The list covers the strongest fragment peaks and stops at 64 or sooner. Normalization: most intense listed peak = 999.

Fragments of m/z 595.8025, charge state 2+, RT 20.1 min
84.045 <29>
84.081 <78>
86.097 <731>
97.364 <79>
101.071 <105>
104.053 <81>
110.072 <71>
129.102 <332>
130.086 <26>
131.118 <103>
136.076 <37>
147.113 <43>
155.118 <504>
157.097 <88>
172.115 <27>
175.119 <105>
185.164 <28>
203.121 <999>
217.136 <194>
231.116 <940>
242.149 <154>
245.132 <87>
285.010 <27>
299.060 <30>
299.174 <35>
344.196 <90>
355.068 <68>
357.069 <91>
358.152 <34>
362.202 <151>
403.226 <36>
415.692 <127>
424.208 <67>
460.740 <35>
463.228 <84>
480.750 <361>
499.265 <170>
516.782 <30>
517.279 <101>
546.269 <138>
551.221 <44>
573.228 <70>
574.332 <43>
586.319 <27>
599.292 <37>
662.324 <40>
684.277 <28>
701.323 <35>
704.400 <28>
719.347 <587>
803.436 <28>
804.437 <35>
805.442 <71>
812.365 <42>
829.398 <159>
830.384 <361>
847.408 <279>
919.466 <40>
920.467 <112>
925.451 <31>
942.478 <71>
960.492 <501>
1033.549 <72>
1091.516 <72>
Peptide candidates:
* VMIQGYHGTGK: 99%
Mods: none
Chemical formula: C52H83N15O15S
Calculated mass: 1189.5914 Da
Precursor mass error: -0.8 ppm
Intensity explained: 75%
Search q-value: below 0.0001
Measured neutral mass: 1189.590 Da
Peak labels: 203.12 -> a2, 231.12 -> b2, 86.10 -> immonium L/I, 719.35 -> y7, 960.49 -> y9, 830.38 -> y8-NH3, 480.75 -> y9++, 129.10 -> y1-H2O, 847.41 -> y8, 217.14 -> int. MI-CO, 499.27 -> y5, 829.40 -> b7, 242.15 -> int. IQ, 362.20 -> y4, 546.27 -> y10++, 415.69 -> y8-NH3++, 101.07 -> immonium Q, 344.20 -> b3, 245.13 -> int. MI, 104.05 -> immonium M, 84.08 -> immonium K-NH3, 110.07 -> immonium H, 942.48 -> y9-H2O, 424.21 -> y8++, 147.11 -> y1, 662.32 -> y6, 136.08 -> immonium Y, 358.15 -> int. GYH, 84.05 -> immonium Q-NH3, 130.09 -> y1-NH3

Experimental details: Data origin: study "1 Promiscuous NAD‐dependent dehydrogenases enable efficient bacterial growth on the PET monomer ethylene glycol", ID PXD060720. The sample derives from Paracoccus denitrificans SD1. Cell pellets lysed in detergent with heat and sonication, reduced (TCEP), alkylated (iodoacetamide), SP3 cleanup and tryptic digest, C18 desalting; nanoLC C18 reversed-phase, Orbitrap, data-independent acquisition. The peptides come from proteins digested with trypsin. Setup: Orbitrap Exploris 480, HCD.